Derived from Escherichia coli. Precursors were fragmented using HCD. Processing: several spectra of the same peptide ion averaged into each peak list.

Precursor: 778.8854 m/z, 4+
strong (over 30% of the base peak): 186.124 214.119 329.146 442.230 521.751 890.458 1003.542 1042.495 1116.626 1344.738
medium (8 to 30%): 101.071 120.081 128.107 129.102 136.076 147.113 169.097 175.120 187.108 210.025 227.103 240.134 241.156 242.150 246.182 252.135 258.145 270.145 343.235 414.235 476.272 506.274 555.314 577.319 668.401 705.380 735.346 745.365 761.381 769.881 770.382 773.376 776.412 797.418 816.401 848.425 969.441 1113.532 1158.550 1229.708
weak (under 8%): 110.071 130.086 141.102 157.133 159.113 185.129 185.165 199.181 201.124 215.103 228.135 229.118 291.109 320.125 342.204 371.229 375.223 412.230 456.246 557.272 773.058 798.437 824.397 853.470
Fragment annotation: [(147.113, "y1 +K"), (412.230, "y3 +HQ"), (745.365, "y6 +GFE"), (816.401, "y7 +A"), (1042.495, "y9 +PE"), (521.751, "y9^2+"), (1113.532, "y10 +A"), (557.272, "y10^2+"), (824.397, "y15^2+"), (187.108, "b2 +VS"), (258.145, "b3 +A"), (371.229, "b4 +I"), (129.102, "y1-H2O"), (130.086, "y1-NH3"), (169.097, "b2-H2O"), (240.134, "b3-H2O"), (159.113, "a2"), (343.235, "a4"), (320.125, "int. M(+15.99)TA"), (101.071, "Imm-Q"), (110.071, "Imm-H"), (120.081, "Imm-F"), (136.076, "Imm-Y")]
Candidates, best first:
* VSAIQNGKPIFYM(+15.99)TASFQAPEAGFEHQK | 0.90
Modified residues: oxidation on M13 | Share of listed intensity explained: 24% | Cleavages seen: 10 of 27